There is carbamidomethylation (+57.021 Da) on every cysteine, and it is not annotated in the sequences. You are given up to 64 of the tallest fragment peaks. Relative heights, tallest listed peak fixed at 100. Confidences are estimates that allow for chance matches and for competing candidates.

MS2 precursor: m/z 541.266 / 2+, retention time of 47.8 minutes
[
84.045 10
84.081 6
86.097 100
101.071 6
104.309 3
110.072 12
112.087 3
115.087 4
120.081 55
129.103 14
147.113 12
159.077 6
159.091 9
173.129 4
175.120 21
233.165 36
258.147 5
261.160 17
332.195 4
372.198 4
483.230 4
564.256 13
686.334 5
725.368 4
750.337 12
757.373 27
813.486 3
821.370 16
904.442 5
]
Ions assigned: 175.120 is y1 +R, 564.256 is y5, 750.337 is y6 +W, 821.370 is y7 +A, 261.160 is b2 +IF, 332.195 is b3 +A, 372.198 is y4-CH4SO, 757.373 is y7-CH4SO, 904.442 is y8-CH4SO, 686.334 is b6-NH3, 233.165 is a2, 84.045 is immonium Q-NH3, 86.097 is immonium L/I, 101.071 is immonium Q, 112.087 is immonium R-NH3, 120.081 is immonium F, 159.091 is immonium W
First choice: IFAWQGM(ox)GR
Confidence: firm, 99%
Theoretical neutral mass: 1080.5175 Da
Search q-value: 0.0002
Neutral mass: 1080.517 Da

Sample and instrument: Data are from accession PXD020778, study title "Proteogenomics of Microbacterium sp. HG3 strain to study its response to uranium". Source organism: Microbacterium sp. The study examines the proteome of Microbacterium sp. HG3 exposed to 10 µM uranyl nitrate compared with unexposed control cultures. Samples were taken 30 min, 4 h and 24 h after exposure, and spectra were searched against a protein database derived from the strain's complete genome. Experimental condition: strain: HG3. Digested with trypsin. The experiment used Q Exactive HF as its mass spectrometer.